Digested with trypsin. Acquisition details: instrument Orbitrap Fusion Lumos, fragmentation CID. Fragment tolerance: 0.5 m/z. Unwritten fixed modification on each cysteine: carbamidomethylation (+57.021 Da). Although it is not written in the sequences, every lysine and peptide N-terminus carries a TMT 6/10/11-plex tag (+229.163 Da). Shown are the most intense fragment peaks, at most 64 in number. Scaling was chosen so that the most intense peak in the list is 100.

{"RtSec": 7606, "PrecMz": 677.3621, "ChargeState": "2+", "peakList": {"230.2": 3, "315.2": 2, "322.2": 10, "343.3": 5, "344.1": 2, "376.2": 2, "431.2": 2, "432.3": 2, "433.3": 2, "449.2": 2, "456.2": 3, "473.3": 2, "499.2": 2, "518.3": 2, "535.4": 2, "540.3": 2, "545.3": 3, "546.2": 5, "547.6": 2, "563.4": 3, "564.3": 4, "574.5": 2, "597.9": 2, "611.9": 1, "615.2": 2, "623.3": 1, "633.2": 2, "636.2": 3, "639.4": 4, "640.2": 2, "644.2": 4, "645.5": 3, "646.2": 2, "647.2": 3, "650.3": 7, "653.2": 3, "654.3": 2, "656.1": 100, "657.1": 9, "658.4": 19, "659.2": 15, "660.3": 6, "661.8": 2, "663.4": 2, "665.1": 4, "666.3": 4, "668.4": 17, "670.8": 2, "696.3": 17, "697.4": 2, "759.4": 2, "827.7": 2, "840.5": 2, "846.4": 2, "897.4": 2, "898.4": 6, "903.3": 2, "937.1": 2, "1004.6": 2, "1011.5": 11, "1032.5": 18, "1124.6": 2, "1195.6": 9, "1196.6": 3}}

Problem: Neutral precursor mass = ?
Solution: 1352.710 Da, which is the difference m/z − 1.00728 multiplied by 2.

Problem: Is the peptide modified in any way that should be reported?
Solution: The answer is no.

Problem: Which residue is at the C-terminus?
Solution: Residue: arginine (R).

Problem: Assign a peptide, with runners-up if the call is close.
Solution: IISDTSGEFR
Posterior probability: 99%
Other contenders: -

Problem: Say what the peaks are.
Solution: 322.2 [y2]; 343.3 [b1]; 456.2 [b2]; 658.4 [b4]; 668.4 [p-18(2+)]; 696.3 [y6]; 697.4 [y6 isotope]; 759.4 [b5]; 898.4 [y8]; 1011.5 [y9]; 1032.5 [b8]

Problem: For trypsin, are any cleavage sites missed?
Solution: Count: 0.

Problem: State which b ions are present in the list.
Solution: b1, b2, b4, b5 and b8.

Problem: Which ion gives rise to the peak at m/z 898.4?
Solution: The signal at m/z 898.4 corresponds to y8, namely the last 8 residues (SDTSGEFR), charge 1+.

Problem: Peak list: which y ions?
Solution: y2, y6, y8 and y9.